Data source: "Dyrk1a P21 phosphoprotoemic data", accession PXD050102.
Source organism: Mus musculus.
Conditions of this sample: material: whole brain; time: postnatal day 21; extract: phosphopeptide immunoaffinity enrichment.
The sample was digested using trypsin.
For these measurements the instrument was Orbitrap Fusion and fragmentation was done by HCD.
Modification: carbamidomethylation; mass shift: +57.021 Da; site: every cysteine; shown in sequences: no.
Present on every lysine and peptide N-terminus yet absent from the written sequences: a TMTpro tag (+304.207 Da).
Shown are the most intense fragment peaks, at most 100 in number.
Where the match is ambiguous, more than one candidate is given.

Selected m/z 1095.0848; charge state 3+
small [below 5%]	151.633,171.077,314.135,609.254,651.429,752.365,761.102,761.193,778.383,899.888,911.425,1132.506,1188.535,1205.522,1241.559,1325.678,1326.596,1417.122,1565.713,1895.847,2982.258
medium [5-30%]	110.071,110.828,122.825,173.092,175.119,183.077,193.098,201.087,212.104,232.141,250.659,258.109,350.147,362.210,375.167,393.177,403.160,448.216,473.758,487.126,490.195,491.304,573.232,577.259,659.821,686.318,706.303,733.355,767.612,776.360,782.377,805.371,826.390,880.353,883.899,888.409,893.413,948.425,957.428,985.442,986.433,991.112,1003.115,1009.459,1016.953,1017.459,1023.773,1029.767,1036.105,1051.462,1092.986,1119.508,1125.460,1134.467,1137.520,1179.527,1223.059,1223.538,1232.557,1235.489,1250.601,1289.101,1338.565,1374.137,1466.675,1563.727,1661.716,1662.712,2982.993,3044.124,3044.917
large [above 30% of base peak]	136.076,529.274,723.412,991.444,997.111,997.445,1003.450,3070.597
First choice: FRDPGS(ph)ENEFADDEHS(ph)T(ph)VEESEGR (0.95)
Mods: phosphorylation on S6, phosphorylation on S16 and phosphorylation on T17 | Calculated mass: 3282.2390 Da | Precursor error: -1.9 ppm | Bond coverage: 7 of 23 | Organism: Mus musculus | Neutral mass: 3282.233 Da | Order not shown by the fragments: F1-D3, P4-T17, S21-E22
Assignments: {"y1": 175.119, "y2": 232.141, "y4": 448.216, "y5": 577.259, "y6": 706.303, "y7": 805.371, "b3": 723.412, "b3(2+)": 362.210, "y8-98": 888.409, "b6-98(2+)": 473.758, "b9-98(2+)": 659.821, "b10-98(2+)": 733.355, "b12-98(2+)": 826.390, "b13-98(2+)": 883.899, "b14-98": 1895.847, "b14-98(2+)": 948.425, "b15-98(2+)": 1016.953, "imm H": 110.071, "b15-98(2+) 13C": 1017.459}